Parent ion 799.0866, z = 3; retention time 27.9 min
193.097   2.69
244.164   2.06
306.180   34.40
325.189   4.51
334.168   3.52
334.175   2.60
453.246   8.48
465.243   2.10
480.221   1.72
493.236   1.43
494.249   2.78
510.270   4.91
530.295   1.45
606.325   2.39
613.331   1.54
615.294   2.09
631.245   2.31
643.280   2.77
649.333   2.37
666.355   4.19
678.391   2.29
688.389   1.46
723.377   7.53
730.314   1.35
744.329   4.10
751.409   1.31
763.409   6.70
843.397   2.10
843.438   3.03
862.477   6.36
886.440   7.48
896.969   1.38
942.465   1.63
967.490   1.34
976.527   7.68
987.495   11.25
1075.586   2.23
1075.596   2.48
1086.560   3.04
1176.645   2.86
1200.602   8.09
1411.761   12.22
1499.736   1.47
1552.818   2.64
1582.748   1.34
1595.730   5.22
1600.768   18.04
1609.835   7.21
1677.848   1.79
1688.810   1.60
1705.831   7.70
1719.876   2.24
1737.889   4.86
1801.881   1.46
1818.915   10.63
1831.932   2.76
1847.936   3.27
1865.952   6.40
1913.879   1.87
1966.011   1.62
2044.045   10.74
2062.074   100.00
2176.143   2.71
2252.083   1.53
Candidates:
- (cam)-YIPVQQGPVGVNVTYGGDHIPK | 0.70
Neutral mass: 2394.238 Da
Assigned peaks:
a1 193.10
y2 244.16
a2 306.18
int. PVQ 325.19
b2 334.18
int. PVQQ 453.25
y9(2+) 494.25
int. PVQQG 510.27
b4 530.30
y6-NH3 649.33
y6 666.36
y7 723.38
b7 843.44
y8 886.44
y9 987.50
y10 1086.56
y11 1200.60
y15 1552.82
y16 1609.84
y17-H2O 1719.88
y17 1737.89
y18-H2O 1847.94
y18 1865.95
y20-H2O 2044.05
y20 2062.07

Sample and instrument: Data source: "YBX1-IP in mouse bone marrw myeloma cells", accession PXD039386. The material is from Mus musculus. Cell lysis, YBX1 immunoprecipitation, SDS-PAGE, in-gel reduction (DTT), alkylation (iodoacetamide) and trypsin digestion, peptide extraction with acetonitrile/formic acid; LC-MS/MS on Q Exactive HF. Cleaved with trypsin. Note that the data were acquired on Q Exactive HF with CID fragmentation.